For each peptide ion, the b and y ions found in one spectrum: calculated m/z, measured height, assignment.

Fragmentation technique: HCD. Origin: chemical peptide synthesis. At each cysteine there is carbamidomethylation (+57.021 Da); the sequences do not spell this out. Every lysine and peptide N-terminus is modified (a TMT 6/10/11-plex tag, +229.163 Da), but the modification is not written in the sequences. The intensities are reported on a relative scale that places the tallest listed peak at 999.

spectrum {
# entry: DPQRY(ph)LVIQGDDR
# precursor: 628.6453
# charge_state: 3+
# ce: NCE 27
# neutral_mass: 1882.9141
mz	RelativeIntensity	Ion
175.12	240	y1
290.15	999	y2
345.20	889	b1
352.17	20	y6++
363.71	40	b4++
462.19	90	y4
485.22	50	b5++
541.77	190	b6++
570.31	10	b3
590.25	80	y5
591.30	380	b7++
647.84	190	b8++
657.81	10	y10++
703.34	110	y6
711.87	120	b9++
740.38	10	b10++
770.37	799	y12++
797.90	679	b11++
802.41	40	y7
855.41	120	b12++
}

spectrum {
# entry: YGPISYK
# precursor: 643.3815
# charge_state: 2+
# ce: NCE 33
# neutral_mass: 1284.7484
mz	RelativeIntensity	Ion
376.28	719	y1
393.23	949	b1
450.26	539	b2
539.34	300	y2
547.31	50	b3
626.37	639	y3
660.39	210	b4
739.46	110	y4
747.42	170	b5
836.51	410	y5
893.53	999	y6
910.49	140	b6
}

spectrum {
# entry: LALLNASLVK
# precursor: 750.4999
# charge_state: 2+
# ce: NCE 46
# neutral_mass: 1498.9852
mz	RelativeIntensity	Ion
343.25	999	b1
376.28	370	y1
414.29	639	b2
475.34	130	y2
527.38	360	b3
588.43	50	y3
640.46	150	b4
675.46	60	y4
746.50	40	y5
754.50	150	b5
825.54	50	b6
860.54	30	y6
912.57	50	b7
973.62	10	y7
}

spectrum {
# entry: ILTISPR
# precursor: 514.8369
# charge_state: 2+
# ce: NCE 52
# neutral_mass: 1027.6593
mz	RelativeIntensity	Ion
175.12	601	y1
272.17	387	y2
343.25	999	b1
359.20	118	y3
456.34	774	b2
472.29	64	y4
557.39	559	b3
573.34	32	y5
670.47	32	b4
686.42	54	y6
}

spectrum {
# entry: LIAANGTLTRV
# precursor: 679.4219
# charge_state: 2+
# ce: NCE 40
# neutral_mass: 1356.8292
mz	RelativeIntensity	Ion
118.09	10	y1
274.19	60	y2
343.25	999	b1
375.24	50	y3
456.34	490	b2
488.32	30	y4
527.38	430	b3
589.37	20	y5
598.41	270	b4
620.88	100	b10++
646.39	60	y6
712.46	140	b5
760.43	110	y7
769.48	200	b6
831.47	180	y8
870.52	260	b7
902.51	380	y9
983.61	50	b8
1015.59	330	y10
}

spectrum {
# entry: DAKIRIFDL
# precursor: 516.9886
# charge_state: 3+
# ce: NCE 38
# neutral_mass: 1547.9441
mz	RelativeIntensity	Ion
132.10	307	y1
247.13	307	y2
345.20	576	b1
387.25	999	b3++
394.20	38	y3
416.23	38	b2
443.79	461	b4++
521.84	77	b5++
602.88	692	y8++
651.92	38	b7++
663.38	38	y5
776.47	38	y6
}

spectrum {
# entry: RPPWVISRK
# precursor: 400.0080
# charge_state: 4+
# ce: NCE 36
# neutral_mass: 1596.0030
mz	RelativeIntensity	Ion
193.64	180	b1++
242.17	20	b2++
290.69	30	b3++
310.21	50	y3++
366.75	410	y4++
372.24	70	y7+++
376.28	589	y1
383.73	280	b4++
386.27	150	b1
404.59	120	y8+++
407.92	150	b8+++
416.28	999	y5++
433.27	589	b5++
489.81	220	b6++
509.32	509	y6++
533.32	220	b7++
557.85	509	y7++
606.38	320	y8++
766.46	50	b4
865.52	80	b5
1017.64	30	y6
}

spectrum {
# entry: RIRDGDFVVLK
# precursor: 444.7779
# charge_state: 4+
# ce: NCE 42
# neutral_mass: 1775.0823
mz	RelativeIntensity	Ion
257.50	60	b4+++
276.51	20	b5+++
314.85	549	b6+++
328.23	40	b3++
344.25	10	y4++
363.87	20	b7+++
376.28	500	y1
385.75	80	b4++
414.26	60	b5++
471.77	999	b6++
489.36	460	y2
545.30	170	b7++
588.43	110	y3
594.84	50	b8++
}

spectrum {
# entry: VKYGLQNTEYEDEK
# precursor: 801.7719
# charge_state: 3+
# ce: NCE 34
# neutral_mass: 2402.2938
mz	RelativeIntensity	Ion
329.24	216	b1
343.75	134	b2++
376.28	546	y1
425.28	206	b3++
453.79	484	b4++
505.32	999	y2
510.34	494	b5++
574.37	937	b6++
620.35	659	y3
631.39	958	b7++
681.91	525	b8++
686.50	155	b2
746.43	917	b9++
749.39	577	y4
827.96	175	b10++
849.56	93	b3
892.49	113	b11++
906.58	103	b4
912.45	608	y5
950.00	206	b12++
1014.52	51	b13++
1019.67	134	b5
1038.04	82	y13++
1041.49	216	y6
1142.54	144	y7
1147.72	72	b6
1256.58	93	y8
1261.77	41	b7
}

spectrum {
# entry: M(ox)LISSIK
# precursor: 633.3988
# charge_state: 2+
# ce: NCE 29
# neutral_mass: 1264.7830
mz	RelativeIntensity	Ion
376.28	559	y1
377.21	549	b1
489.36	160	y2
490.29	360	b2
576.39	300	y3
603.37	509	b3
663.42	999	y4
690.41	120	b4
776.51	420	y5
777.44	60	b5
889.59	430	y6
890.52	120	b6
}

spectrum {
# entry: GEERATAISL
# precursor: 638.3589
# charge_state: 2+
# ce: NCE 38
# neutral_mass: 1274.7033
mz	RelativeIntensity	Ion
132.10	300	y1
219.13	999	y2
287.19	110	b1
332.22	60	y3
386.71	110	b5++
416.23	519	b2
437.24	310	b6++
472.75	899	b7++
529.30	839	b8++
545.28	310	b3
572.81	719	b9++
701.38	40	b4
731.44	160	y7
772.42	10	b5
860.48	230	y8
873.46	40	b6
944.50	120	b7
989.53	40	y9
1057.58	70	b8
}